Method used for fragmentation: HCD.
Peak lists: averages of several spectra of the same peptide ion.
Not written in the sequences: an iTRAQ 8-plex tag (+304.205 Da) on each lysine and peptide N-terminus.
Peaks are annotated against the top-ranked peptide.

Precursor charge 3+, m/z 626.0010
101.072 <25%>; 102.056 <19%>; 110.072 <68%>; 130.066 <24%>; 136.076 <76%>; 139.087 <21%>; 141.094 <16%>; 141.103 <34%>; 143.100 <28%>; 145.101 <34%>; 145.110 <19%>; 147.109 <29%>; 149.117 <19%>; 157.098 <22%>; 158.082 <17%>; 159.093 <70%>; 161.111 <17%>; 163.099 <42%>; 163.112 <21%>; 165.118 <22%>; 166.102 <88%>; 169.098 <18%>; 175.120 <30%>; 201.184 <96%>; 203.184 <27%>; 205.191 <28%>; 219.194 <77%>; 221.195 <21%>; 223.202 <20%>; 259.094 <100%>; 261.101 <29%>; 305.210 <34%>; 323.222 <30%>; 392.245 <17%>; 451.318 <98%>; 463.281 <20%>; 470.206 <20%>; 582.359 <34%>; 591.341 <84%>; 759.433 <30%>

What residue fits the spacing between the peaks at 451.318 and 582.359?
The gap comes to 131.041. The residue that fits is methionine (M), residue mass 131.040.

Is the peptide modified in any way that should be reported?
The answer is no.

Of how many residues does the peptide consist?
The peptide has 11 residues.

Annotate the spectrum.
m/z 451.318: y1
m/z 591.341: b3
m/z 136.076: imm Y
m/z 159.093: imm W
m/z 305.210: tag ion
m/z 582.359: y2
m/z 759.433: b5
m/z 101.072: imm Q
m/z 470.206: int PAWD
m/z 463.281: b2
m/z 392.245: b1

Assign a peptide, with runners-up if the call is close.
SAQPAWDAYMK
Est. probability: 99%

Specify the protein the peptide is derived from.
Penicillin-binding protein 1A (mrcA, P02918), residues 772 to 782.